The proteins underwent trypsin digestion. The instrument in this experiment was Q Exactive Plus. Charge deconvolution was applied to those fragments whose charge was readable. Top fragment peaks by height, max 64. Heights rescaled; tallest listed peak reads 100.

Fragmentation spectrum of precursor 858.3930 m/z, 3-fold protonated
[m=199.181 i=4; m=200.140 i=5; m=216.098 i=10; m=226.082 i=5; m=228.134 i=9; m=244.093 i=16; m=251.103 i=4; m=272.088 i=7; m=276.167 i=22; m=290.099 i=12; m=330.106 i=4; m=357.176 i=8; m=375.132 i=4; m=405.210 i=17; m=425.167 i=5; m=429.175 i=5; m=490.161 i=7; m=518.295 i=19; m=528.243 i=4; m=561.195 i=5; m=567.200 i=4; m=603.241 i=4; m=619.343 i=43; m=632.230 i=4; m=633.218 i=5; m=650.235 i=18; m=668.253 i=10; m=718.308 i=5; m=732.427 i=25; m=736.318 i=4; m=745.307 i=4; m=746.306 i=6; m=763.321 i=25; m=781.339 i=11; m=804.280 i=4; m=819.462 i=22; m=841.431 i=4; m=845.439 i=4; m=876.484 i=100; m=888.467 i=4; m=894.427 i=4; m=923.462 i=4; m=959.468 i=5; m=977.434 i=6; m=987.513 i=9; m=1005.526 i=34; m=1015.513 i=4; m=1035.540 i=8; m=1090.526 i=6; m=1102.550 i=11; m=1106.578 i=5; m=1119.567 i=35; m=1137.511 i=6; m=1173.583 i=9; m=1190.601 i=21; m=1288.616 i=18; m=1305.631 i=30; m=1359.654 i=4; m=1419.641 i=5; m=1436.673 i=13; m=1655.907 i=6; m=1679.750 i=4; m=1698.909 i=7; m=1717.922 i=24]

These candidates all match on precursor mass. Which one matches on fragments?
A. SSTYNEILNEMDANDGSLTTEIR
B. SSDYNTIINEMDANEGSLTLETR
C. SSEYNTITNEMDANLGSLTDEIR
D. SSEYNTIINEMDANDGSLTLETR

Best fit: B

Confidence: 0.99
Ion assignments:
200.140: internal IN-CO
216.098: internal NT
226.082: internal NE-H2O
228.134: internal IN
244.093: internal NE
272.088: b3-H2O
276.167: y2
290.099: b3
357.176: internal INE
375.132: internal NEM
405.210: y3
490.161: internal NEMD
518.295: y4
567.200: b5
619.343: y5
668.253: b6
732.427: y6
763.321: b7-H2O
781.339: b7
819.462: y7
876.484: y8
894.427: b8
987.513: y9-H2O
1005.526: y9
1102.550: y10-NH3
1119.567: y10
1137.511: b10
1173.583: y11-NH3
1190.601: y11
1288.616: y12-NH3
1305.631: y12
1419.641: y13-NH3
1436.673: y13
1679.750: y15